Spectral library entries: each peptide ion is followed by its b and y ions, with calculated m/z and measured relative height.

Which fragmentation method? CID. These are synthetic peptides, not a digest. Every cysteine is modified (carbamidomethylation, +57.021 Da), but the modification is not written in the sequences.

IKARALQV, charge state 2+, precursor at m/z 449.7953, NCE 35
```text
m/z:242.186; h:9; assignment:b2
m/z:246.145; h:4; assignment:y2
m/z:313.223; h:3; assignment:b3
m/z:327.227; h:2; assignment:b6^2
m/z:391.256; h:100; assignment:b7^2
m/z:393.253; h:35; assignment:y7^2
m/z:469.325; h:3; assignment:b4
m/z:540.362; h:6; assignment:b5
m/z:586.367; h:4; assignment:y5
m/z:653.446; h:20; assignment:b6
m/z:657.404; h:71; assignment:y6
m/z:781.504; h:6; assignment:b7
m/z:785.499; h:4; assignment:y7
```

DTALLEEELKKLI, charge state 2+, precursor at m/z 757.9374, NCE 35
```text
m/z:245.186; h:6; assignment:y2
m/z:288.119; h:15; assignment:b3
m/z:372.255; h:2; assignment:y6^2
m/z:373.281; h:17; assignment:y3
m/z:401.203; h:16; assignment:b4
m/z:501.376; h:14; assignment:y4
m/z:514.287; h:14; assignment:b5
m/z:557.840; h:8; assignment:y9^2
m/z:571.801; h:1; assignment:b10^2
m/z:614.460; h:24; assignment:y5
m/z:635.848; h:3; assignment:b11^2
m/z:643.330; h:13; assignment:b6
m/z:649.900; h:13; assignment:y11^2
m/z:692.390; h:100; assignment:b12^2
m/z:700.424; h:31; assignment:y12^2
m/z:743.503; h:8; assignment:y6
m/z:772.372; h:6; assignment:b7
m/z:872.545; h:18; assignment:y7
m/z:901.415; h:22; assignment:b8
m/z:1001.588; h:28; assignment:y8
m/z:1014.499; h:40; assignment:b9
m/z:1114.672; h:23; assignment:y9
m/z:1142.594; h:9; assignment:b10
m/z:1227.756; h:4; assignment:y10
m/z:1270.689; h:29; assignment:b11
m/z:1298.793; h:1; assignment:y11
```

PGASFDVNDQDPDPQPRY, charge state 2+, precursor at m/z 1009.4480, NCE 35
```text
m/z:435.235; h:7; assignment:y3
m/z:575.246; h:7; assignment:b6
m/z:660.346; h:100; assignment:y5
m/z:674.314; h:2; assignment:b7
m/z:788.357; h:2; assignment:b8
m/z:872.426; h:46; assignment:y7
m/z:903.384; h:15; assignment:b9
m/z:918.911; h:4; assignment:b17^2
m/z:987.453; h:4; assignment:y8
m/z:1031.443; h:2; assignment:b10
m/z:1115.512; h:10; assignment:y9
m/z:1146.470; h:51; assignment:b11
m/z:1230.539; h:3; assignment:y10
m/z:1344.582; h:8; assignment:y11
m/z:1358.550; h:44; assignment:b13
m/z:1443.650; h:6; assignment:y12
m/z:1558.677; h:3; assignment:y13
m/z:1583.661; h:3; assignment:b15
m/z:1705.745; h:1; assignment:y14
```

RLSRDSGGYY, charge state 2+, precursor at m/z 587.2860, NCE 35
```text
m/z:182.081; h:4; assignment:y1
m/z:270.192; h:2; assignment:b2
m/z:314.680; h:100; assignment:b5^2
m/z:345.145; h:9; assignment:y2
m/z:358.196; h:3; assignment:b6^2
m/z:386.707; h:3; assignment:b7^2
m/z:409.177; h:3; assignment:y7^2
m/z:415.217; h:15; assignment:b8^2
m/z:452.693; h:2; assignment:y8^2
m/z:496.749; h:36; assignment:b9^2
m/z:513.326; h:2; assignment:b4
m/z:546.219; h:10; assignment:y5
m/z:628.353; h:28; assignment:b5
m/z:829.427; h:2; assignment:b8
m/z:992.491; h:1; assignment:b9
m/z:1017.464; h:2; assignment:y9
```

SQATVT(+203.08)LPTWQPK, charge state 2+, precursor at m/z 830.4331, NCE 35
```text
m/z:244.166; h:4; assignment:y2
m/z:287.135; h:4; assignment:b3
m/z:372.224; h:6; assignment:y3
m/z:388.183; h:7; assignment:b4
m/z:487.251; h:22; assignment:b5
m/z:558.303; h:3; assignment:y4
m/z:659.351; h:2; assignment:y5
m/z:687.369; h:1; assignment:y10^2
m/z:722.888; h:3; assignment:y11^2
m/z:756.404; h:87; assignment:y6
m/z:786.917; h:4; assignment:y12^2
m/z:869.488; h:20; assignment:y7
m/z:1102.563; h:2; assignment:b9
m/z:1173.615; h:100; assignment:y8
m/z:1272.683; h:13; assignment:y9
m/z:1288.642; h:1; assignment:b10
m/z:1373.731; h:9; assignment:y10
m/z:1416.701; h:4; assignment:b11
m/z:1444.768; h:4; assignment:y11
```

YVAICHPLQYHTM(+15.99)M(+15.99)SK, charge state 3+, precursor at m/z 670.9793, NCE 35
```text
m/z:263.139; h:6; assignment:b2
m/z:334.176; h:5; assignment:b3
m/z:447.260; h:1; assignment:b4
m/z:607.291; h:2; assignment:b5
m/z:629.263; h:2; assignment:y5
m/z:634.294; h:9; assignment:y10^2
m/z:691.837; h:2; assignment:b11^2
m/z:702.824; h:8; assignment:y11^2
m/z:742.361; h:1; assignment:b12^2
m/z:744.350; h:2; assignment:b6
m/z:766.322; h:2; assignment:y6
m/z:782.839; h:28; assignment:y12^2
m/z:839.381; h:17; assignment:y13^2
m/z:874.899; h:100; assignment:y14^2
m/z:924.434; h:3; assignment:y15^2
m/z:929.386; h:2; assignment:y7
m/z:1267.581; h:2; assignment:y10
```

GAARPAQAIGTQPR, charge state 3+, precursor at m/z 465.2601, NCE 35
```text
m/z:175.119; h:1; assignment:y1
m/z:251.143; h:1; assignment:y4^2
m/z:272.172; h:10; assignment:y2
m/z:326.680; h:24; assignment:b7^2
m/z:336.195; h:7; assignment:y6^2
m/z:362.198; h:27; assignment:b8^2
m/z:371.714; h:4; assignment:y7^2
m/z:400.230; h:3; assignment:y3
m/z:418.741; h:100; assignment:b9^2
m/z:435.743; h:1; assignment:y8^2
m/z:447.251; h:19; assignment:b10^2
m/z:453.257; h:13; assignment:b5
m/z:497.775; h:5; assignment:b11^2
m/z:501.278; h:11; assignment:y4
m/z:524.294; h:2; assignment:b6
m/z:558.299; h:52; assignment:y5
m/z:561.804; h:21; assignment:b12^2
m/z:597.839; h:1; assignment:y11^2
m/z:633.357; h:5; assignment:y12^2
m/z:652.353; h:5; assignment:b7
m/z:671.383; h:5; assignment:y6
m/z:723.390; h:20; assignment:b8
m/z:742.421; h:3; assignment:y7
m/z:836.474; h:2; assignment:b9
```

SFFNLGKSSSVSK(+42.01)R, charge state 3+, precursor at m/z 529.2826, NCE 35
```text
m/z:175.119; h:3; assignment:y1
m/z:216.632; h:3; assignment:y3^2
m/z:235.108; h:18; assignment:b2
m/z:266.166; h:6; assignment:y4^2
m/z:309.682; h:6; assignment:y5^2
m/z:345.224; h:16; assignment:y2
m/z:353.198; h:2; assignment:y6^2
m/z:382.176; h:7; assignment:b3
m/z:396.714; h:4; assignment:y7^2
m/z:397.713; h:1; assignment:b7^2
m/z:432.257; h:70; assignment:y3
m/z:441.229; h:4; assignment:b8^2
m/z:460.762; h:4; assignment:y8^2
m/z:484.745; h:12; assignment:b9^2
m/z:489.272; h:35; assignment:y9^2
m/z:496.219; h:5; assignment:b4
m/z:545.814; h:12; assignment:y10^2
m/z:577.796; h:13; assignment:b11^2
m/z:602.836; h:24; assignment:y11^2
m/z:609.303; h:14; assignment:b5
m/z:618.357; h:31; assignment:y5
m/z:621.312; h:9; assignment:b12^2
m/z:666.325; h:3; assignment:b6
m/z:676.370; h:100; assignment:y12^2
m/z:705.389; h:3; assignment:y6
m/z:706.364; h:6; assignment:b13^2
m/z:749.904; h:2; assignment:y13^2
m/z:792.421; h:2; assignment:y7
m/z:794.420; h:3; assignment:b7
m/z:881.452; h:3; assignment:b8
m/z:968.484; h:8; assignment:b9
m/z:1055.516; h:6; assignment:b10
```

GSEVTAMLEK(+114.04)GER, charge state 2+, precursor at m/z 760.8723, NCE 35
```text
m/z:274.103; h:5; assignment:b3
m/z:304.162; h:6; assignment:y2
m/z:361.183; h:44; assignment:y3
m/z:373.172; h:8; assignment:b4
m/z:423.227; h:2; assignment:y6^2
m/z:474.219; h:9; assignment:b5
m/z:488.748; h:32; assignment:y7^2
m/z:524.266; h:5; assignment:y8^2
m/z:545.257; h:14; assignment:b6
m/z:574.790; h:16; assignment:y9^2
m/z:580.784; h:1; assignment:b10^2
m/z:603.321; h:62; assignment:y4
m/z:624.324; h:19; assignment:y10^2
m/z:673.816; h:2; assignment:b12^2
m/z:676.297; h:17; assignment:b7
m/z:688.846; h:8; assignment:y11^2
m/z:732.363; h:100; assignment:y5
m/z:789.381; h:15; assignment:b8
m/z:845.448; h:90; assignment:y6
m/z:918.424; h:15; assignment:b9
m/z:976.488; h:98; assignment:y7
m/z:1047.525; h:65; assignment:y8
m/z:1148.573; h:68; assignment:y9
m/z:1160.562; h:30; assignment:b10
m/z:1217.583; h:7; assignment:b11
m/z:1247.641; h:5; assignment:y10
m/z:1346.626; h:13; assignment:b12
```

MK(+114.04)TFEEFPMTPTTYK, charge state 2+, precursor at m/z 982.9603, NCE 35
```text
m/z:310.176; h:2; assignment:y2
m/z:374.186; h:13; assignment:b2
m/z:411.224; h:4; assignment:y3
m/z:475.233; h:6; assignment:b3
m/z:512.271; h:1; assignment:y4
m/z:514.231; h:1; assignment:b7^2
m/z:609.324; h:34; assignment:y5
m/z:622.302; h:5; assignment:b4
m/z:710.372; h:13; assignment:y6
m/z:745.847; h:1; assignment:y12^2
m/z:751.344; h:13; assignment:b5
m/z:841.412; h:5; assignment:y7
m/z:880.387; h:22; assignment:b6
m/z:909.907; h:1; assignment:b14^2
m/z:917.440; h:7; assignment:y14^2
m/z:938.465; h:100; assignment:y8
m/z:1027.455; h:52; assignment:b7
m/z:1085.534; h:40; assignment:y9
m/z:1124.508; h:2; assignment:b8
m/z:1214.576; h:22; assignment:y10
m/z:1255.549; h:9; assignment:b9
m/z:1343.619; h:19; assignment:y11
m/z:1356.596; h:28; assignment:b10
m/z:1490.687; h:17; assignment:y12
m/z:1554.697; h:2; assignment:b12
m/z:1591.735; h:33; assignment:y13
m/z:1655.744; h:2; assignment:b13
m/z:1818.808; h:2; assignment:b14
```

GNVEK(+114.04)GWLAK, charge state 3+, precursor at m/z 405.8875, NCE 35
```text
m/z:147.113; h:11; assignment:y1
m/z:166.121; h:2; assignment:y3^2
m/z:172.072; h:33; assignment:b2
m/z:218.150; h:20; assignment:y2
m/z:259.160; h:10; assignment:y4^2
m/z:271.140; h:27; assignment:b3
m/z:287.671; h:6; assignment:y5^2
m/z:321.664; h:21; assignment:b5^2
m/z:331.234; h:51; assignment:y3
m/z:350.175; h:7; assignment:b6^2
m/z:400.183; h:9; assignment:b4
m/z:408.740; h:4; assignment:y6^2
m/z:443.214; h:16; assignment:b7^2
m/z:473.261; h:93; assignment:y7^2
m/z:499.756; h:10; assignment:b8^2
m/z:517.313; h:28; assignment:y4
m/z:522.795; h:100; assignment:y8^2
m/z:535.275; h:10; assignment:b9^2
m/z:574.335; h:64; assignment:y5
m/z:579.817; h:4; assignment:y9^2
m/z:642.321; h:3; assignment:b5
m/z:699.342; h:4; assignment:b6
m/z:816.473; h:1; assignment:y6
```

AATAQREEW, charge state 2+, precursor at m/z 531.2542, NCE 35
```text
m/z:205.097; h:52; assignment:y1
m/z:244.129; h:10; assignment:b3
m/z:300.167; h:14; assignment:b6^2
m/z:315.166; h:5; assignment:b4
m/z:334.140; h:7; assignment:y2
m/z:374.175; h:7; assignment:y5^2
m/z:409.693; h:5; assignment:y6^2
m/z:429.209; h:12; assignment:b8^2
m/z:443.225; h:10; assignment:b5
m/z:460.217; h:79; assignment:y7^2
m/z:463.182; h:7; assignment:y3
m/z:495.736; h:26; assignment:y8^2
m/z:599.326; h:12; assignment:b6
m/z:619.283; h:26; assignment:y4
m/z:728.369; h:31; assignment:b7
m/z:747.342; h:38; assignment:y5
m/z:818.379; h:24; assignment:y6
m/z:857.411; h:100; assignment:b8
m/z:919.427; h:19; assignment:y7
```

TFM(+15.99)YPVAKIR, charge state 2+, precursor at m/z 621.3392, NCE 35
```text
m/z:249.123; h:5; assignment:b2
m/z:288.203; h:6; assignment:y2
m/z:342.232; h:5; assignment:y6^2
m/z:396.159; h:18; assignment:b3
m/z:416.298; h:6; assignment:y3
m/z:423.763; h:3; assignment:y7^2
m/z:487.335; h:9; assignment:y4
m/z:497.281; h:62; assignment:y8^2
m/z:534.283; h:3; assignment:b9^2
m/z:559.222; h:9; assignment:b4
m/z:570.815; h:12; assignment:y9^2
m/z:586.404; h:6; assignment:y5
m/z:656.275; h:1; assignment:b5
m/z:683.456; h:100; assignment:y6
m/z:755.343; h:2; assignment:b6
m/z:826.380; h:3; assignment:b7
m/z:846.520; h:53; assignment:y7
m/z:954.475; h:1; assignment:b8
m/z:993.555; h:21; assignment:y8
m/z:1067.559; h:5; assignment:b9
```